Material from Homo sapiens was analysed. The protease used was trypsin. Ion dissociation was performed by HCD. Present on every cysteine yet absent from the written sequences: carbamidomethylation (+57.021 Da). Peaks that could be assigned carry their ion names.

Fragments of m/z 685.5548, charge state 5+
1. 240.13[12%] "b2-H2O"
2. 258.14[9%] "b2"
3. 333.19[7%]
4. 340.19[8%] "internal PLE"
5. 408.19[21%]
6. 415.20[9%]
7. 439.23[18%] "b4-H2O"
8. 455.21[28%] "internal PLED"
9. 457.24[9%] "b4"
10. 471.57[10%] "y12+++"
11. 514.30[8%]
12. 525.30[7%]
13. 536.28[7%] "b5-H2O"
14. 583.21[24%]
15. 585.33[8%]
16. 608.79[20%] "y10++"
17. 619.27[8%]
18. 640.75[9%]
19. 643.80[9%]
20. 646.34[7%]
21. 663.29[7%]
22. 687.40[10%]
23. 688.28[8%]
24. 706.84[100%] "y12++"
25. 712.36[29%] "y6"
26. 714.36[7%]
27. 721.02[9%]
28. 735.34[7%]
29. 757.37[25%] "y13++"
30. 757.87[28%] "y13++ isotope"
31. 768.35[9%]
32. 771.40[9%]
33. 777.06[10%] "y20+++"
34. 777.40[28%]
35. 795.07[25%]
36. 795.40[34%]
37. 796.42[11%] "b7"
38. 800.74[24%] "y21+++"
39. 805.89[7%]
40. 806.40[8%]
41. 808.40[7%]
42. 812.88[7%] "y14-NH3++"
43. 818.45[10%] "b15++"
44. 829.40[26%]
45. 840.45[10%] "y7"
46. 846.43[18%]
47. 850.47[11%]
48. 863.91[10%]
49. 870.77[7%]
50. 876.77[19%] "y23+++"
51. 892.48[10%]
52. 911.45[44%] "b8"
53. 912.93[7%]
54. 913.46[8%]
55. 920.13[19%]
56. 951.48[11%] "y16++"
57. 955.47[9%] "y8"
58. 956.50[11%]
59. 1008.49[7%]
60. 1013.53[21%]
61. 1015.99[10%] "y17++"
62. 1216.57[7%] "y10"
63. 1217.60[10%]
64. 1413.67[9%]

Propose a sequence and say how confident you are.
EKAQPLEDLAGLKELFQTPVCTDKPTTHEK 0.99

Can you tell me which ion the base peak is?
The ion y12++ gives the peak at m/z 706.84; it corresponds to the last 12 residues (PVCTDKPTTHEK), charge 2+.

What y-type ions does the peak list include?
y6, y7, y8, y10, y12, y13, y16, y17, y20, y21 and y23.

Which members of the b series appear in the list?
b2, b4, b7, b8 and b15.

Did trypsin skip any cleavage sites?
Missed cleavage count: 2; located after K2 and K13.